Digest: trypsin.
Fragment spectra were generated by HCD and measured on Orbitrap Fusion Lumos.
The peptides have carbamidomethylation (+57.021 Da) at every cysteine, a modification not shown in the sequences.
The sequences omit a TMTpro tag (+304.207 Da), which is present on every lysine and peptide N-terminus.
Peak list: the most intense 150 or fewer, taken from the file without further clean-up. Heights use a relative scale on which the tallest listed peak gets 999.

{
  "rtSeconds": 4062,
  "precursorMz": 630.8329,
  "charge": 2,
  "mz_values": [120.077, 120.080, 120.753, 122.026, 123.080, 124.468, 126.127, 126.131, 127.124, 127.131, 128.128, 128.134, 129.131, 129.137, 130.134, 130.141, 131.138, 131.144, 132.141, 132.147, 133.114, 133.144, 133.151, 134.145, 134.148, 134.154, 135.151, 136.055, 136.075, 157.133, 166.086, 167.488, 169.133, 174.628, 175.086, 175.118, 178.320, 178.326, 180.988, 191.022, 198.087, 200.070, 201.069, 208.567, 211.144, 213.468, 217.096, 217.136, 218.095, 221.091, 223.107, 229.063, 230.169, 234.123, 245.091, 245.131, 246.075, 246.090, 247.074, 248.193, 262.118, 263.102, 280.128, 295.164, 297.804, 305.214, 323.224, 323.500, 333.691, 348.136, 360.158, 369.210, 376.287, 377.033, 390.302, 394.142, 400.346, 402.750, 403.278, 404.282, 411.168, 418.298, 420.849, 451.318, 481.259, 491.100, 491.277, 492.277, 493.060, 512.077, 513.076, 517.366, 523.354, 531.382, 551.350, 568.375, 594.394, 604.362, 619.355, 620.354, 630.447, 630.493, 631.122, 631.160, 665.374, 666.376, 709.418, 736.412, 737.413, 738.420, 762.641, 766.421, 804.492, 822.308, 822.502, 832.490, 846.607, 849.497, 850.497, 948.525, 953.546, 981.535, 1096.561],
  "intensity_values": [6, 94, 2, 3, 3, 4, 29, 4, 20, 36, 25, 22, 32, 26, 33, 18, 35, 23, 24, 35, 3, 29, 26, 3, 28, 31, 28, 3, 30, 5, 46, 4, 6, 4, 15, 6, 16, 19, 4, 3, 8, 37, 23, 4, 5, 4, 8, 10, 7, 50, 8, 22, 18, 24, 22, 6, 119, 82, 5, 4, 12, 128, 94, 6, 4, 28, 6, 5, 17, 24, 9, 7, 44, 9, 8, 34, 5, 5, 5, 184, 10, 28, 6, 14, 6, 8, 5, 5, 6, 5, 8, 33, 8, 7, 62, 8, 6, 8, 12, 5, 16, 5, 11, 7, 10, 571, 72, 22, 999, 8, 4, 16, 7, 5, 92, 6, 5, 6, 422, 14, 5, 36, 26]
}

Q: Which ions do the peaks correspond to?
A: 166.086 y1 +F, 280.128 y2 +N, 411.168 y3 +M, 404.282 b1 +V, 551.350 b2 +F, 666.376 b3 +D, 737.413 b4 +A, 850.497 b5 +I, 981.535 b6 +M, 262.118 y2-H2O, 263.102 y2-NH3, 394.142 y3-NH3, 832.490 b5-H2O, 376.287 a1, 523.354 a2, 709.418 a4, 822.502 a5, 953.546 a6, 217.136 IM-CO internal, 218.095 MN-CO internal, 245.131 IM internal, 246.090 MN internal, 120.080 imm. F, 305.214 tag ion, 126.127 reporter ion, 126.131 reporter ion, 127.124 reporter ion, 127.131 reporter ion, 128.128 reporter ion, 128.134 reporter ion, 129.131 reporter ion, 129.137 reporter ion, 130.134 reporter ion, 130.141 reporter ion, 131.138 reporter ion, 131.144 reporter ion, 132.141 reporter ion, 132.147 reporter ion, 133.144 reporter ion, 133.151 reporter ion, 134.145 reporter ion, 134.148 reporter ion, 134.154 reporter ion, 135.151 reporter ion, 738.420 b4 iso1

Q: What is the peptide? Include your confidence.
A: VFDAIMNF - high

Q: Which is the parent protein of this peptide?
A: Elongation factor 2 (EEF2, P13639), residues 300 to 307.

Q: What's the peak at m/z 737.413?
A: For m/z 737.413, the assignment is b4: the first 4 residues (VFDA), charge 1+.

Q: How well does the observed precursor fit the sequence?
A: Using the theoretical m/z of 630.8345, one obtains an error of -2.6 ppm.